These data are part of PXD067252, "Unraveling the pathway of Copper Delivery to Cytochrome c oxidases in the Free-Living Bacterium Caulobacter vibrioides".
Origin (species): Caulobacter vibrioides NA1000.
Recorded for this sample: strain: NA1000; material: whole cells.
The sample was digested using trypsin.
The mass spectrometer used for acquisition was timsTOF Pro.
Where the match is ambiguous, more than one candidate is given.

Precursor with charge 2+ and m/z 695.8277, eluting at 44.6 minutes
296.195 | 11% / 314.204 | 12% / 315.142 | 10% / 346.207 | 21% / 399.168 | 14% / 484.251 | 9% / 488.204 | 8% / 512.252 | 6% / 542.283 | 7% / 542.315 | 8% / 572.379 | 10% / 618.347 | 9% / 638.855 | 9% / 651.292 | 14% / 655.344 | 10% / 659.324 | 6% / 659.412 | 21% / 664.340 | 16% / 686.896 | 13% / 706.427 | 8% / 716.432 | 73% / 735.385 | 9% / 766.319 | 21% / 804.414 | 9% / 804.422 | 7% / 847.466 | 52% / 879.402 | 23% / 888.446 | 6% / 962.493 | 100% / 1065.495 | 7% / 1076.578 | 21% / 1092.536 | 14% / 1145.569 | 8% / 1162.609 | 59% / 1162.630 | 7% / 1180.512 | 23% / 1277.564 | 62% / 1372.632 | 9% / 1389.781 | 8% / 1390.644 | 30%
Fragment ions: PDW internal 399.168, a4 484.251, b4 512.252, y5 651.292, y6 766.319, y7 879.402, y8 1065.495, y9 1180.512, y10 1277.564, precursor 1390.644
Top candidate: IPDWLDMDMVR
Estimated confidence: confident, 99%
Mods: none | Molecular formula: C61H95N15O18S2 | Calculated mass: 1389.6421 Da | Mass error: -0.9 ppm | Backbone bonds with an ion: 6 of 10 | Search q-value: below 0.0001 | Source protein: ER-bound oxygenase mpaB/mpaB'/Rubber oxygenase catalytic domain-containing protein (CCNA_00958, A0A0H3C887) | Residues: 118-128 | Precursor neutral mass: 1389.641 Da
Likely interfering peptide: LLSLDMGSLIAGAK, 2+, precursor 694.89. Ions: y4 346.207, b5 542.315, y6 572.379, y7 659.412, y8 716.432, y9 847.466, y10 962.493, y12 1162.609